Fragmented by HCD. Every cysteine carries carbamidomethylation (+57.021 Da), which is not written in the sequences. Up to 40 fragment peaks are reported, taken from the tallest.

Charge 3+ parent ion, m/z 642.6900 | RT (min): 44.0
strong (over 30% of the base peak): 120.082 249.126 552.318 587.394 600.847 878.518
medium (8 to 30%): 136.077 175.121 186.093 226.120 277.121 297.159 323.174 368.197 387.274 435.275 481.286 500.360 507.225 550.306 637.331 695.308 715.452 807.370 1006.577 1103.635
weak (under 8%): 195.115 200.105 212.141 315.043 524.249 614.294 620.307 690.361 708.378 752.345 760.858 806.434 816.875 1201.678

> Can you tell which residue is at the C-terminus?
The residue is arginine (R).

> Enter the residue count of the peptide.
18 amino acid residues.

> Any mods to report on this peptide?
None.

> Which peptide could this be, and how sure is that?
ASSPAQALPPQYQSIIVR
Confidence: high, 99%
Lower-ranked matches: n/a

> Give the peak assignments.
imm. Y = 136.077 | y1 = 175.121 | internal-PP = 195.115 | internal-AQ = 200.105 | internal-PQ = 226.120 | internal-PAQ = 297.159 | internal-PPQ = 323.174 | internal-PAQA = 368.197 | y3 = 387.274 | y4 = 500.360 | internal-QYQS = 507.225 | b6-H2O = 524.249 | y9^2 = 552.318 | y5 = 587.394 | y10^2 = 600.847 | internal-PPQYQ = 614.294 | b8-H2O = 708.378 | y6 = 715.452 | y7 = 878.518 | y8 = 1006.577 | y9 = 1103.635

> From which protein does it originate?
Spermatogenesis-associated protein 46 (SPATA46, Q5T0L3), residues 45 to 62.

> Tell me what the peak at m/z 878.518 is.
You are looking at y7 at m/z 878.518, which corresponds to the last 7 residues (YQSIIVR), charge 1+.

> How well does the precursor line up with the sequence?
Calculated m/z: 642.6863; error: +5.8 ppm.

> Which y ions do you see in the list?
y1, y3, y4, y5, y6, y7, y8, y9 and y10.